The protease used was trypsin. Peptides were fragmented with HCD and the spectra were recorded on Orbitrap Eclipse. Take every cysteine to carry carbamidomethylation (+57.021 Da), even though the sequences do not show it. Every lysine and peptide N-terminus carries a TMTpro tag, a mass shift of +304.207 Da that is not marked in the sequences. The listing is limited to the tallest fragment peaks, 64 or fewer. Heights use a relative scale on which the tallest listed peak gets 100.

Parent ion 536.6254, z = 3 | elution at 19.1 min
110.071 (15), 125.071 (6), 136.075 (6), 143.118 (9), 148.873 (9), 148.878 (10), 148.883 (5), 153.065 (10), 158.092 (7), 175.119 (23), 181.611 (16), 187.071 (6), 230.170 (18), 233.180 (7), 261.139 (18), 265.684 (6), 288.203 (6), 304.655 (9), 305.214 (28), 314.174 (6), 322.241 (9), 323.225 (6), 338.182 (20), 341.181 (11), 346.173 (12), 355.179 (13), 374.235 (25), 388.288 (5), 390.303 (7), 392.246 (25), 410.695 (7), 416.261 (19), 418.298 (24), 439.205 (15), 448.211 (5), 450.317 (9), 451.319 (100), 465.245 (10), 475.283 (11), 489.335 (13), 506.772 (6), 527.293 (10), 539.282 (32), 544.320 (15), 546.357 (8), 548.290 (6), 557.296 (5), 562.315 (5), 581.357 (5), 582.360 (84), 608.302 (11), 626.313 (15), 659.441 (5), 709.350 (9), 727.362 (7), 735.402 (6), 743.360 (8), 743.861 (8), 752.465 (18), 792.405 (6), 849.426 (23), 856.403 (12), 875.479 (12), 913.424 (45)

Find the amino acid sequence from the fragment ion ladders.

Taking the precursor at m/z 536.6254 with its charge of 3+, we get a neutral mass of 1606.854 Da.

y series read C-terminus first; origin at water plus a proton (19.018):
y1 451.319: +432.301 = K(+304.21)
y2 582.360: +131.041 = M
y4 752.465: +170.105 = maybe A + V, or G + L/I; order not shown
The gap from the last y ion to the whole peptide (MH+) is 855.40, which corresponds to a gap (residues unknown)

b-ion ladder, read starting at the N-terminus, from a single proton (1.007):
b1 392.246: +391.239 = S with the terminal +304.21
b2 539.282: +147.036 = M(+15.99)
b3 626.313: +87.031 = S
b4 727.362: +101.049 = T
b5 856.403: +129.041 = E
b6 913.424: +57.021 = G
Last b -> MH+ - H2O (whole peptide): 676.43 = a gap (residues unknown)

The complement of y 582.360 lies 113.08 from b 913.424: L/I

Match = SM[+15.9949]STEGLMK, mass (calc.) = 1606.856 Da. The masses do not tell L from I, so that choice is not read from the ladders.

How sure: very high
Explained peaks: [(451.319, "y1"), (582.360, "y2"), (752.465, "y4"), (392.246, "b1"), (539.282, "b2"), (626.313, "b3"), (727.362, "b4"), (856.403, "b5"), (913.424, "b6"), (475.283, "b2-CH4SO"), (562.315, "b3-CH4SO"), (608.302, "b3-H2O"), (709.350, "b4-H2O"), (792.405, "b5-CH4SO"), (849.426, "b6-CH4SO"), (305.214, "whole tag")]